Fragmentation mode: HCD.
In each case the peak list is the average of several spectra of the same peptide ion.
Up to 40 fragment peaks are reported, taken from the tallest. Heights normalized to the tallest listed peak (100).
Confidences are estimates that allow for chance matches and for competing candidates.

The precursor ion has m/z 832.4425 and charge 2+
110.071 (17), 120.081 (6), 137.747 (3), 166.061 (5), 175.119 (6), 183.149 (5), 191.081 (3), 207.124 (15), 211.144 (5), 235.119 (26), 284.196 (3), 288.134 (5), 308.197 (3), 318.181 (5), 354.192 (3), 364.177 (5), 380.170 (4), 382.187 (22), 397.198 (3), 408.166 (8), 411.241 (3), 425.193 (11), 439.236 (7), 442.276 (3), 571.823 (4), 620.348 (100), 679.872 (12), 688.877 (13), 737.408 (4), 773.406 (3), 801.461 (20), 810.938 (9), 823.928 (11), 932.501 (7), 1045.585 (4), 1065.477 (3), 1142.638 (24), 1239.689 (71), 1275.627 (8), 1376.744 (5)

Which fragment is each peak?
y1 +R = 175.119; y4 +PVA = 442.276; y7 +PVY = 801.461; y8 +M = 932.501; y9 +L = 1045.585; y10 +P = 1142.638; y10++ = 571.823; y11 +P = 1239.689; y11++ = 620.348; y12 +H = 1376.744; y12++ = 688.877; y13++ +P = 737.408; b1 +(+43.01)-F = 191.081; b2 +P = 288.134; b3 +H = 425.193; a3 = 397.198; p-NH3++ = 823.928; internal PL-CO = 183.149; internal PH-CO = 207.124; internal PL = 211.144; internal PH = 235.119; internal PPL = 308.197; internal PPLM = 439.236; Imm-H = 110.071; Imm-F = 120.081

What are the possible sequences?
#1 (+43.01)-FPHPPLMPVYPVAR	0.99

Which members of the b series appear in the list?
b1, b2 and b3.